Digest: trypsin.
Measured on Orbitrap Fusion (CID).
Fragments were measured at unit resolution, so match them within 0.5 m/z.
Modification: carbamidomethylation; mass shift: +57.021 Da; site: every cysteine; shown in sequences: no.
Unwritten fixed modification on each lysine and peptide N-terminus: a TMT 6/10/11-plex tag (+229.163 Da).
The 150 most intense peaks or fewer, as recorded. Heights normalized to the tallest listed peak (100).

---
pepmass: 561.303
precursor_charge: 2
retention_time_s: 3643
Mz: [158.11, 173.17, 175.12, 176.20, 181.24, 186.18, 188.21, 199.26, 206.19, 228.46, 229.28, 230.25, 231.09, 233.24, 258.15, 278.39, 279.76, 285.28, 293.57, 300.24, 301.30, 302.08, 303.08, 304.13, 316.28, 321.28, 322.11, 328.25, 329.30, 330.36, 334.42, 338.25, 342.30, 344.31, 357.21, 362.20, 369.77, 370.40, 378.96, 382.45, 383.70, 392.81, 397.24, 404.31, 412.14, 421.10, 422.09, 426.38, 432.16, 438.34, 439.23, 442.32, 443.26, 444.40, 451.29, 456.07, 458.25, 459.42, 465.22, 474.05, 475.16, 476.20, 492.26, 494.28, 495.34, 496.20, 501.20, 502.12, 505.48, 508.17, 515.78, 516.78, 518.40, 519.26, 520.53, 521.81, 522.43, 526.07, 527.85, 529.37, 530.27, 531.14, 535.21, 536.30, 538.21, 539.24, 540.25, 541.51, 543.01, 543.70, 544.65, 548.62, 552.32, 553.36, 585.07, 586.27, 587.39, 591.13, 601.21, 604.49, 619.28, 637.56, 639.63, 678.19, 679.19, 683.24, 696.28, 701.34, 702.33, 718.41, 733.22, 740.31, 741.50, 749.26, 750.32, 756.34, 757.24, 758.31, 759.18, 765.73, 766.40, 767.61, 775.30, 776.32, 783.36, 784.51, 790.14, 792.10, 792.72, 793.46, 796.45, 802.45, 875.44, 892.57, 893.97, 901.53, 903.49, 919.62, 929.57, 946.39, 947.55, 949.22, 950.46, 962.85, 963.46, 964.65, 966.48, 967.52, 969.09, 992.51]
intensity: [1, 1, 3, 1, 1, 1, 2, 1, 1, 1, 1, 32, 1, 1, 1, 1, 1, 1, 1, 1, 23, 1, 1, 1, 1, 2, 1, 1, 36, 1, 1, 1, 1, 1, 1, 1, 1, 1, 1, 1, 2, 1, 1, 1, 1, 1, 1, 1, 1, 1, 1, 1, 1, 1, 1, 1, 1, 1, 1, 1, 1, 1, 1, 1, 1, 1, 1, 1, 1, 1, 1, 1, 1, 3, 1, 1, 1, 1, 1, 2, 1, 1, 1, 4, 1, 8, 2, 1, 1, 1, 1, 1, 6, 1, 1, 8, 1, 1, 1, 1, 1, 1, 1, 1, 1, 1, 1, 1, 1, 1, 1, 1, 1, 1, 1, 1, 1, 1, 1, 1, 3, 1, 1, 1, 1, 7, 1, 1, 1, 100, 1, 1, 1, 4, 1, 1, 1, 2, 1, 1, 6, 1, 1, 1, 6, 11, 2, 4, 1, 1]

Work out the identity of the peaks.
175.12 (y1+ +R), 536.30 (y4+ +PTY), 793.46 (y6+ +PC), 329.30 (b1+ +V), 586.27 (b3+ +PC), 784.51 (b5+ +PT), 947.55 (b6+ +Y), 321.28 (y2-NH3+), 519.26 (y4-NH3+), 766.40 (b5-H2O+), 301.30 (a1+), 552.32 (p-H2O++), 587.39 (b3+ iso1)

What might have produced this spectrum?
VPCPTYR (probable, 95%)

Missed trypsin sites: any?
There are none.

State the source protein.
Hect e3 ubiquitin (PAPYR_5914, A0ABQ8UIW6), residues 274 to 280.

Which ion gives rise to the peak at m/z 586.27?
The ion observed at m/z 586.27 is b3+. It represents the first 3 residues (VPC), charge 1+.

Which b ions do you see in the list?
b1, b3, b5 and b6.